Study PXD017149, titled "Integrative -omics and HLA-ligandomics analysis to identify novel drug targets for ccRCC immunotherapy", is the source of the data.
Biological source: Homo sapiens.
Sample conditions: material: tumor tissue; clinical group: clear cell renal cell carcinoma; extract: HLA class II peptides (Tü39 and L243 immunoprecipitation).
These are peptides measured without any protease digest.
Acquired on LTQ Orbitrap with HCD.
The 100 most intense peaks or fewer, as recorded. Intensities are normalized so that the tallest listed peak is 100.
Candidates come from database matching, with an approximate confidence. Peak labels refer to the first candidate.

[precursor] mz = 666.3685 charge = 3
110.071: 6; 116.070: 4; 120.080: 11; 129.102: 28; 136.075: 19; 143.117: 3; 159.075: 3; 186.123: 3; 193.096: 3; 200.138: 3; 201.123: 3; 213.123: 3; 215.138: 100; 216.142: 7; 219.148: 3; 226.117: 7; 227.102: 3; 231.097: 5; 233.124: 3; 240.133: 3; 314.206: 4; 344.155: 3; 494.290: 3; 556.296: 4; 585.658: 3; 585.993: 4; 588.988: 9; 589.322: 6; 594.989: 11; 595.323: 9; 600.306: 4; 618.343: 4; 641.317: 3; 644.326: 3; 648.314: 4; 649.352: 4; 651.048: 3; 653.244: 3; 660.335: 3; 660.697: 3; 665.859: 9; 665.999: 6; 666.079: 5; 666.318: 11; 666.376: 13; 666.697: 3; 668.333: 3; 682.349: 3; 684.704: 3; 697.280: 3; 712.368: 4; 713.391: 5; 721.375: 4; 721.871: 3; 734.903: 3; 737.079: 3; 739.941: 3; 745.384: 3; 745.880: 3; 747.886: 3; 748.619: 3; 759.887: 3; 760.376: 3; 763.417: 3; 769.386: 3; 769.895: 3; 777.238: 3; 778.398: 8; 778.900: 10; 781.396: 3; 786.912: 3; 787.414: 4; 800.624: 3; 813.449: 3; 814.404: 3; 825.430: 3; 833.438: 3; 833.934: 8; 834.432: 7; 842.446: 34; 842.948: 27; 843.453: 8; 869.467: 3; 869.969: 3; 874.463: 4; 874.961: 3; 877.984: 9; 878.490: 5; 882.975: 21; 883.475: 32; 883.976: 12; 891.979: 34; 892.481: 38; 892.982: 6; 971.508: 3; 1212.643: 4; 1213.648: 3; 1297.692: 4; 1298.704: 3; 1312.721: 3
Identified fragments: 215.138 is y2; 314.206 is y3; 763.417 is y13²⁺; 159.075 is b2; 344.155 is b4; 600.306 is b6; 713.391 is b7; 1297.692 is b11; 649.352 is b11²⁺; 721.375 is b13²⁺; 778.398 is b14²⁺; 842.446 is b15²⁺; 891.979 is b16²⁺; 712.368 is b13-H2O²⁺; 769.386 is b14-H2O²⁺; 833.438 is b15-H2O²⁺; 833.934 is b15-NH3²⁺; 882.975 is b16-H2O²⁺; 216.142 is y2+i; 721.871 is b13²⁺+i; 778.900 is b14²⁺+i; 834.432 is b15-NH3²⁺+i; 842.948 is b15²⁺+i; 843.453 is b15²⁺+2i; 883.475 is b16-H2O²⁺+i; 883.976 is b16-H2O²⁺+2i; 892.481 is b16²⁺+i; 892.982 is b16²⁺+2i; 1298.704 is b11+i
Candidate peptides:
  GTGQKQIWRIEGSNKVPV - confident
Modifications: none
Precursor mass error: -0.9 ppm
Protein match: Gelsolin (GSN, P06396)
Precursor neutral mass: 1996.084 Da
Residues whose order the peaks leave open: G1-T2, G3-Q4, W8-E11, G12-S13, P17-V18